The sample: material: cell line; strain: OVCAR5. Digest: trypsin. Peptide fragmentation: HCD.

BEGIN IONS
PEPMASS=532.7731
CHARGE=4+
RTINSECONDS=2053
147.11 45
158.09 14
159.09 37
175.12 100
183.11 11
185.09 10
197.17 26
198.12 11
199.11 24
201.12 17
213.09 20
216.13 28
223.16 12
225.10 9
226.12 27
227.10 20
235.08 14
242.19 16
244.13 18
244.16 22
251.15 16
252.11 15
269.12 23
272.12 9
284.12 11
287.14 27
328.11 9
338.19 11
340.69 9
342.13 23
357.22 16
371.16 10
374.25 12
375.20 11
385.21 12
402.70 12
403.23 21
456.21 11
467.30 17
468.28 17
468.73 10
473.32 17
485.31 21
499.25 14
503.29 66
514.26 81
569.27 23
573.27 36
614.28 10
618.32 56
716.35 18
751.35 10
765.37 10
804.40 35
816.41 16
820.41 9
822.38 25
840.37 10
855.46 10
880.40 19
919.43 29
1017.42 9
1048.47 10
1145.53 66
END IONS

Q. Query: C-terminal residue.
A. It is lysine (K).

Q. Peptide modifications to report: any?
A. No reportable modification.

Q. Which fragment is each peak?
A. 147.11 y_1; 159.09 W immonium; 185.09 int DP-CO; 198.12 int SK-H2O; 199.11 int PE-CO; 201.12 y_2-NH3; 213.09 int DP; 216.13 int SK; 227.10 int PE; 242.19 b_2; 244.13 int KD; 284.12 int PDA; 328.11 int DPD; 340.69 b_6-NH3++; 342.13 int PED; 371.16 int PDAS; 374.25 y_3; 402.70 y_6++; 456.21 int KDPD; 467.30 b_4-H2O; 468.28 b_4-NH3; 485.31 b_4; 503.29 y_4; 573.27 y_9++; 618.32 y_5; 716.35 y_12++; 804.40 y_6; 822.38 y_14++; 855.46 b_8; 919.43 y_7; 1048.47 y_8; 1145.53 y_9

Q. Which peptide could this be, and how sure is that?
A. KIKDPDASKPEDWDERAK [99%]

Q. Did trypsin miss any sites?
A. It contains 3, located after K1, K3 and R16.